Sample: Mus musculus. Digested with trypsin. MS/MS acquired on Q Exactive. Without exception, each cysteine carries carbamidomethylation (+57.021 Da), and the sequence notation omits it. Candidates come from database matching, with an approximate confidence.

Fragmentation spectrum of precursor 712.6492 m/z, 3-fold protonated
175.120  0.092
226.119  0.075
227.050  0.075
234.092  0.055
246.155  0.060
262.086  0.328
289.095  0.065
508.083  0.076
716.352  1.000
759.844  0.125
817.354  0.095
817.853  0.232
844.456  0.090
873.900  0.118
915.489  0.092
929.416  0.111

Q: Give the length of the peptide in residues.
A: It has 18 residues.

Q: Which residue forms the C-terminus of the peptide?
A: Arginine, i.e. R.

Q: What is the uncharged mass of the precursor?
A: 2134.926 Da, found by subtracting 1.00728 from the m/z and multiplying the difference by 3.

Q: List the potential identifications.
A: TCQLDANECEAKPCVNAR, confident

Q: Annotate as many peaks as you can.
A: {"175.120": "y(1)", "246.155": "y(2)", "716.352": "y(6)", "844.456": "y(7)", "915.489": "y(8)", "759.844": "y(13)++", "817.354": "y(14)++", "873.900": "y(15)++", "262.086": "b(2)", "929.416": "y(16)-NH3++", "234.092": "a(2)", "289.095": "CQ internal"}

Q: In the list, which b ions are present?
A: b2.

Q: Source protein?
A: Protein jagged-1 (Jag1, Q9QXX0), residues 408 to 425.

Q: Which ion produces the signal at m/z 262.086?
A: m/z 262.086: b(2), the first 2 residues (TC), charge 1+.